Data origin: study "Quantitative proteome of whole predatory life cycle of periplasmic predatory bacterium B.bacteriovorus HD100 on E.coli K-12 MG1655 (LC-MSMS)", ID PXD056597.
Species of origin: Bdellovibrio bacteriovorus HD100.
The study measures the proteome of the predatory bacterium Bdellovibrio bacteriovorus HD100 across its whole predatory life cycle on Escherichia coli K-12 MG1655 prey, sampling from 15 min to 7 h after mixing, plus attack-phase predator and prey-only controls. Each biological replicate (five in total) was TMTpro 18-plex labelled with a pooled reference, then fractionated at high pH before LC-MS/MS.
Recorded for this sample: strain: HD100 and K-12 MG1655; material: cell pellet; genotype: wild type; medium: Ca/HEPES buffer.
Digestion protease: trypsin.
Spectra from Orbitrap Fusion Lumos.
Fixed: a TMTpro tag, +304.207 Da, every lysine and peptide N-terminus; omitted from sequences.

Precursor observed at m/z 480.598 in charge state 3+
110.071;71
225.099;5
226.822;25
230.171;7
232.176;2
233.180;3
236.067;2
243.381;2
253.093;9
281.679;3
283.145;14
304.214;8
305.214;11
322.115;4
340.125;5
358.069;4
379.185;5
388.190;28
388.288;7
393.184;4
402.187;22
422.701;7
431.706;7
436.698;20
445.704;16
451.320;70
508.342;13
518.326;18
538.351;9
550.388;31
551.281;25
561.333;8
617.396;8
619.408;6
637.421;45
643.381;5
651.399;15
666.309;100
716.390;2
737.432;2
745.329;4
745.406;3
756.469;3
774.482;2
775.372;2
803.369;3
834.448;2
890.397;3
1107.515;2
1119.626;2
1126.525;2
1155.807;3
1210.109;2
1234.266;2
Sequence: MDDHSVK
P(correct): 99%
Elemental formula: C49[13C]14H104N12[15N]4O19S
Cleavages seen: 5 of 6
Protein match: Glutamate dehydrogenase (Bd0717, Q6MPX2)
Precursor neutral mass: 1438.772 Da
Order not shown by the fragments: M1-D2
Assignments:
110.071;71 = imm(H)
225.099;5 = internal HS
226.822;25 = unknown
230.171;7 = unknown
232.176;2 = unknown
233.180;3 = unknown
236.067;2 = unknown
243.381;2 = unknown
253.093;9 = internal DH
281.679;3 = unknown
283.145;14 = unknown
304.214;8 = unknown
305.214;11 = tag ion
322.115;4 = internal DHS-H2O
340.125;5 = internal DHS
358.069;4 = unknown
379.185;5 = unknown
388.190;28 = unknown
388.288;7 = unknown
393.184;4 = b_4-H2O++
402.187;22 = b_4++
422.701;7 = unknown
431.706;7 = unknown
436.698;20 = b_5-H2O++
445.704;16 = b_5++
451.320;70 = y_1
508.342;13 = unknown
518.326;18 = unknown
538.351;9 = unknown
550.388;31 = y_2
551.281;25 = b_2
561.333;8 = unknown
617.396;8 = unknown
619.408;6 = y_3-H2O
637.421;45 = y_3
643.381;5 = unknown
651.399;15 = unknown
666.309;100 = b_3
716.390;2 = unknown
737.432;2 = unknown
745.329;4 = unknown
745.406;3 = unknown
756.469;3 = y_4-H2O
774.482;2 = y_4
775.372;2 = a_4
803.369;3 = b_4
834.448;2 = unknown
890.397;3 = b_5
1107.515;2 = unknown
1119.626;2 = unknown
1126.525;2 = unknown
1155.807;3 = unknown
1210.109;2 = unknown
1234.266;2 = unknown